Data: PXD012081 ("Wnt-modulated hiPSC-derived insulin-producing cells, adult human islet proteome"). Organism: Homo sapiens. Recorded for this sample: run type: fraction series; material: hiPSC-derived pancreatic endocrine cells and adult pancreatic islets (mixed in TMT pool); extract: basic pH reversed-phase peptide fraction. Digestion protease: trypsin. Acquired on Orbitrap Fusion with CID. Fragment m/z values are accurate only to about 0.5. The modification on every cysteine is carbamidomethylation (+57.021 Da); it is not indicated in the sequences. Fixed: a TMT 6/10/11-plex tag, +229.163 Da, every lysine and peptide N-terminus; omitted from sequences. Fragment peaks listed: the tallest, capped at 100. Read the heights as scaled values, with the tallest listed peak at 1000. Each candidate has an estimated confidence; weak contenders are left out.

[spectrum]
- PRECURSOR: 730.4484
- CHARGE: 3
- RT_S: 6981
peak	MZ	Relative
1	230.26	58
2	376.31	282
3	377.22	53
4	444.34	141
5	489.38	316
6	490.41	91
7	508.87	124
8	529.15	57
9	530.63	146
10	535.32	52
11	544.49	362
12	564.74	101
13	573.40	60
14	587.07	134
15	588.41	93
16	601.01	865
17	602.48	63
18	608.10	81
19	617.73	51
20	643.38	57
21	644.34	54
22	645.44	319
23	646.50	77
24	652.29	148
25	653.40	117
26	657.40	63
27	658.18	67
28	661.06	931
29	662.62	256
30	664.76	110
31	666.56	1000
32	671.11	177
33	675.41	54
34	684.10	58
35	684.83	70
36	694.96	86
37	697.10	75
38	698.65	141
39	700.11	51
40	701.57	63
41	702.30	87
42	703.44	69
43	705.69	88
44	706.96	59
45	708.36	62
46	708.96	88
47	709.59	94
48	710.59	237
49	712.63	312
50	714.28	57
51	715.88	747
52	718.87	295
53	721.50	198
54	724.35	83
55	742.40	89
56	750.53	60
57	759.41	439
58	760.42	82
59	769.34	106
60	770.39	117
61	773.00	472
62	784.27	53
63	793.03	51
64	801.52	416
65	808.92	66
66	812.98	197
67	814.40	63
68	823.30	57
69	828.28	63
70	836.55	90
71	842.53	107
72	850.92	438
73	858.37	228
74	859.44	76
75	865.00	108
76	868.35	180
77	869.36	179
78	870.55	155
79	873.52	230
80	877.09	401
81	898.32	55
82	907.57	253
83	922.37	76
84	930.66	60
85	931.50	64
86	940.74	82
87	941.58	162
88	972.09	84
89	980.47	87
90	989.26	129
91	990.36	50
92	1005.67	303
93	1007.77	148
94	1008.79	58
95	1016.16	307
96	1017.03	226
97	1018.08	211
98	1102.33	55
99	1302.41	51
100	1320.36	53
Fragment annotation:
  376.31 y1
  489.38 y2
  588.41 y3
  645.44 y4
  759.41 y5
  858.37 y6
  694.96 y11^2
  873.52 y12^2
  444.34 b2
  508.87 b5^2
  544.49 b6^2
  601.01 b7^2
  666.56 b8^2
  715.88 b9^2
  773.00 b10^2
  850.92 b12^2
  907.57 b13^2
  742.40 y5-NH3
  801.52 b3 or b11^2
  377.22 y1 iso1
  490.41 y2 iso1
  646.50 y4 iso1
  760.42 y5 iso1
  859.44 y6 iso1
Candidate sequences:
* VDKQSALMVNGVLK: confident
Mods: only the fixed ones | Chemical formula: C89[13C]12H176N21[15N]3O26S | Calculated monoisotopic mass: 2188.3222 Da | Error: +0.5 ppm | Cleavages seen: 11 of 13 | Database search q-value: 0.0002 | Protein: SWI/SNF-related matrix-associated actin-dependent regulator of chromatin subfamily A member 4 (SMARCA4, P51532) | Protein positions: 742-755 | Taxon: Homo sapiens | Neutral mass: 2188.323 Da | Order taken from the database: V1-D2, Q4-S5